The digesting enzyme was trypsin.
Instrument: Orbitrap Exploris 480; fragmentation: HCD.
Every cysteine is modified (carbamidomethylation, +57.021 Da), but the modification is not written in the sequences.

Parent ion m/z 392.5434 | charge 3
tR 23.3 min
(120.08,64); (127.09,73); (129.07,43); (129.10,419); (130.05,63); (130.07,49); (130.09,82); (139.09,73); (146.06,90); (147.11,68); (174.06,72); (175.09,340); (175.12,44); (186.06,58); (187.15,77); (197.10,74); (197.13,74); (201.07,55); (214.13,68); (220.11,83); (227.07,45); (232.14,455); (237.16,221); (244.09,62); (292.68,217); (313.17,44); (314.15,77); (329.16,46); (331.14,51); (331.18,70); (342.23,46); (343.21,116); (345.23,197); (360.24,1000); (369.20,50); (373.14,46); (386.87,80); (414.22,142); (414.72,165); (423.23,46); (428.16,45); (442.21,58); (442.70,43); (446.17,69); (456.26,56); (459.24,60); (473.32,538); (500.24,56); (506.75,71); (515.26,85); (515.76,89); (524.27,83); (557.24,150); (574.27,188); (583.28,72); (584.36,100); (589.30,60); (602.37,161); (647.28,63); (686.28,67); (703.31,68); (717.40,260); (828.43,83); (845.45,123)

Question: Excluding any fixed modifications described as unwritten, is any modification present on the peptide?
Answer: Yes, it bears oxidation on W2.

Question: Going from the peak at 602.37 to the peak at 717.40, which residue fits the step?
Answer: With a residue mass of 115.03, aspartate (D) matches the gap of 115.03.

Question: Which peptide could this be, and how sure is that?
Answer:
1. KW[Oxidation]QDELGRK, very likely, 90%

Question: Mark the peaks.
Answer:
- 129.10: y1-H2O
- 130.09: y1-NH3
- 147.11: y1
- 214.13: internal-GR
- 237.16: y4^2+
- 244.09: internal-QD
- 292.68: y5-H2O^2+
- 313.17: b2-H2O
- 314.15: b2-NH3
- 331.14: internal-W[Oxidation]Q
- 331.18: b2
- 342.23: y3-H2O
- 343.21: y3-NH3
- 360.24: y3
- 373.14: internal-QDE
- 386.87: p-NH3^3+
- 414.22: y7-H2O^2+
- 414.72: y7-NH3^2+
- 423.23: y7^2+
- 442.21: b3-NH3
- 446.17: internal-W[Oxidation]QD
- 456.26: internal-ELGR
- 459.24: b3
- 473.32: y4
- 506.75: b8-NH3^2+
- 515.26: b8^2+
- 515.76: b8^2+ M+1
- 524.27: y8^2+
- 557.24: b4-NH3
- 574.27: b4
- 584.36: y5-H2O
- 602.37: y5
- 686.28: b5-NH3
- 703.31: b5
- 717.40: y6
- 828.43: y7-NH3
- 845.45: y7

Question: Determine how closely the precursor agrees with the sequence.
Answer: Compared with the calculated m/z (392.5438), the error amounts to -0.9 ppm.

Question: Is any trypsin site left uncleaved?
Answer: 2; cleavage was missed after K1 and R8.

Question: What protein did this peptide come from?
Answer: 60S ribosomal protein L3 (LOC113506956, A0A7E5WYP5), residues 136 to 144.